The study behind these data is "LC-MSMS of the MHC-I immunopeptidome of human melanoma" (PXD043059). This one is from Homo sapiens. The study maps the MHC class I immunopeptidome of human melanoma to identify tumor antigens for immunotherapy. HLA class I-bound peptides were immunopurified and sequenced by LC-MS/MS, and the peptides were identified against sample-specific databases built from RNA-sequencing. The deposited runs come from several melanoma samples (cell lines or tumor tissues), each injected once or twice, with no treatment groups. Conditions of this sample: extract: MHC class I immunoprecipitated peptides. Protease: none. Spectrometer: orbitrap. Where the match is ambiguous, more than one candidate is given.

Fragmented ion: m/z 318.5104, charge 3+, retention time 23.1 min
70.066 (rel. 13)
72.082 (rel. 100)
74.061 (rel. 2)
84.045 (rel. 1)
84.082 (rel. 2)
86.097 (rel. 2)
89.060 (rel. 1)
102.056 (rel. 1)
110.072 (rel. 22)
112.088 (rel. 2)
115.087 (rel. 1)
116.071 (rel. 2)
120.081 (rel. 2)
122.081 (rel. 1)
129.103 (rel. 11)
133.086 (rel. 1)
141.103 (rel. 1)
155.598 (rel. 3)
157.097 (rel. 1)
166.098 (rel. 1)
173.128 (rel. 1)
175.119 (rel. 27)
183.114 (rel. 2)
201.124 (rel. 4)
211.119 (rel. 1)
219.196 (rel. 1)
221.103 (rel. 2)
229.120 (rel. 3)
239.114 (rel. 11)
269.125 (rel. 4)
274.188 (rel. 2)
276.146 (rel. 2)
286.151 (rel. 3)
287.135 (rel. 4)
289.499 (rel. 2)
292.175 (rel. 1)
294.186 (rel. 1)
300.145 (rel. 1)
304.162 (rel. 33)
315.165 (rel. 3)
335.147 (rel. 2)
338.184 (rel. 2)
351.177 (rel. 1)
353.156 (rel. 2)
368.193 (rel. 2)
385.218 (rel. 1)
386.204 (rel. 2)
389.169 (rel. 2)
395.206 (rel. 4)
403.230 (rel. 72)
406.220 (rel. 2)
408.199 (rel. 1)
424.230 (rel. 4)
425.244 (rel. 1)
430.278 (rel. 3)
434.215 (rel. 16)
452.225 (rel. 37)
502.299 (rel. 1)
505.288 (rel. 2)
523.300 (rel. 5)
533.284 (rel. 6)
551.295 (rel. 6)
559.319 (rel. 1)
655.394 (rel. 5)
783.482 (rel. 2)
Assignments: 175.12 -> y1; 304.16 -> y2; 403.23 -> y3; 502.30 -> y4; 559.32 -> y5; 239.11 -> b2; 338.18 -> b3; 395.21 -> b4; 452.23 -> b5; 551.30 -> b6; 286.15 -> y2-H2O; 287.14 -> y2-NH3; 385.22 -> y3-H2O; 386.20 -> y3-NH3; 221.10 -> b2-H2O; 434.22 -> b5-H2O; 533.28 -> b6-H2O; 211.12 -> a2; 424.23 -> a5; 523.30 -> a6; 129.10 -> VG-CO internal; 157.10 -> VG internal; 173.13 -> TV-CO internal; 183.11 -> TV-H2O internal; 201.12 -> TV internal; 229.12 -> VE internal; 315.17 -> TVGG internal; 72.08 -> immonium V; 74.06 -> immonium T; 84.05 -> immonium E-H2O; 102.06 -> immonium E; 110.07 -> immonium H; 112.09 -> immonium R-NH3
Suggested sequence: HTVGGVVER (0.99)
PTMs: none; Molecular formula: C40H68N14O13; Precursor mass error: +0.4 ppm; Bond coverage: 7 of 8; Protein: RELT-like protein 1 (RELL1, Q8IUW5); Taxon: Homo sapiens; Neutral mass: 952.509 Da